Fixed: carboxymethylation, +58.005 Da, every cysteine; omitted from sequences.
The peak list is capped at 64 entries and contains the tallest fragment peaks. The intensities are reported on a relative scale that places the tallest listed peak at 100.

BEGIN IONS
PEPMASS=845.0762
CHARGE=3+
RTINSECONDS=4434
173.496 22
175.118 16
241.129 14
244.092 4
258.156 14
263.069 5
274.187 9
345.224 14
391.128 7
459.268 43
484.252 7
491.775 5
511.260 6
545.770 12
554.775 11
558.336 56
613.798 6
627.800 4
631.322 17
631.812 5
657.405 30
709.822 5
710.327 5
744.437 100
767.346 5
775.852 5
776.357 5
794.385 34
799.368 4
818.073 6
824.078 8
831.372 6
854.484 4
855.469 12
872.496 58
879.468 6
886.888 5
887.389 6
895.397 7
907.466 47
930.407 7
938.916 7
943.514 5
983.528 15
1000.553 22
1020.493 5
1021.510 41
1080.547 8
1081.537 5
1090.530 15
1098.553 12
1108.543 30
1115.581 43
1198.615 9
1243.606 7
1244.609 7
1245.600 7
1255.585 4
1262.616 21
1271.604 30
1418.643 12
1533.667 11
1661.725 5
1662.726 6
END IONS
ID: TRPEFYLNSYM[+15.9949]DQQSVVNAVR
Est. probability: 99%
PTMs: oxidation on M11 | Molecular formula: C110H169N31O36S | Calculated mass: 2532.2067 Da | Precursor mass error: +0.0 ppm | Intensity explained: 92% | Bonds covered: 18 of 20 | Measured neutral mass: 2532.207 Da
Peak annotations: 175.118 is y1, 241.129 is b2-NH3, 244.092 is int(DQ), 258.156 is b2, 263.069 is int(M[+15.9949]D), 274.187 is y2, 345.224 is y3, 391.128 is int(M[+15.9949]DQ), 459.268 is y4, 484.252 is b4, 491.775 is y9-H2O(2+), 511.260 is b8(2+), 545.770 is b9-H2O(2+), 554.775 is b9(2+), 558.336 is y5, 631.322 is b5, 631.812 is y11(2+), 657.405 is y6, 709.822 is b11(2+), 710.327 is b11(2+)+i, 744.437 is y7, 767.346 is b12(2+), 794.385 is b6, 831.372 is b13(2+), 854.484 is y8-H2O, 855.469 is y8-NH3, 872.496 is y8, 879.468 is a7, 886.888 is b14-NH3(2+), 887.389 is b14-NH3(2+)+i, 895.397 is b14(2+), 907.466 is b7, 930.407 is b15-NH3(2+), 938.916 is b15(2+), 983.528 is y9-NH3, 1000.553 is y9, 1021.510 is b8, 1080.547 is a9, 1090.530 is b9-H2O, 1098.553 is y10-NH3, 1108.543 is b9, 1115.581 is y10, 1198.615 is y11-CH4SO, 1243.606 is a10, 1244.609 is y11-H2O, 1245.600 is y11-NH3, 1262.616 is y11, 1271.604 is b10, 1418.643 is b11, 1533.667 is b12, 1661.725 is b13, 1662.726 is b13+i

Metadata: Biological source: Sus scrofa. Sample details: material: vocal fold; treatment: decellularized. Proteins were digested with trypsin. MS instrument: Orbitrap Fusion.